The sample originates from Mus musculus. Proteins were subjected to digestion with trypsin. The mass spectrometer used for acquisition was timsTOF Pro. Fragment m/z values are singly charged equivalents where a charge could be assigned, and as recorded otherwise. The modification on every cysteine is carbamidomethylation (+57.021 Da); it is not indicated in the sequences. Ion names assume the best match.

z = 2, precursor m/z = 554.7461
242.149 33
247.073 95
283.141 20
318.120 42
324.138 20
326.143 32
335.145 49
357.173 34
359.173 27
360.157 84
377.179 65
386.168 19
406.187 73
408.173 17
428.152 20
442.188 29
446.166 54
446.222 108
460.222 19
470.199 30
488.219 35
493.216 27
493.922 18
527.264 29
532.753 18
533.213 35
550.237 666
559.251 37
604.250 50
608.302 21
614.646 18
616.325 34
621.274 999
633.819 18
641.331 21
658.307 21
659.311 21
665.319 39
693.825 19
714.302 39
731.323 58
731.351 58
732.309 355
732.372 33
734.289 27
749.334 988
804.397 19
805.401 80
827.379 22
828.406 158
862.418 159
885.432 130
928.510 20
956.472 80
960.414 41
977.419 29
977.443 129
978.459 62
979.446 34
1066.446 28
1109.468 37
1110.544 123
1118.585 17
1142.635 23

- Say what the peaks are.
  242.149: int IQ | 247.073: b2 | 318.120: y2-17 | 335.145: y2 | 357.173: int DIQ | 360.157: b3 | 406.187: y3 | 460.222: a4 | 470.199: b4-18 | 488.219: b4 | 493.216: y4 | 533.213: y5-17 | 550.237: y5 | 559.251: b5 | 604.250: y6-17 | 621.274: y6 | 731.323: y7-18 | 732.309: y7-17 | 749.334: y7 | 862.418: y8 | 960.414: y9-17 | 977.443: y9

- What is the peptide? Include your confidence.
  {"MDIQAGSACR": "99%"}

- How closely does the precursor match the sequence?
  The calculated m/z is 554.7473, so the error is -2.2 ppm.

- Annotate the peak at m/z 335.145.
  At m/z 335.145 the ion is y2, which denotes the last 2 residues (CR), charge 1+.

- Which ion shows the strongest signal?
  m/z: 621.274 | Ion: y6 | Description: the last 6 residues (AGSACR), charge 1+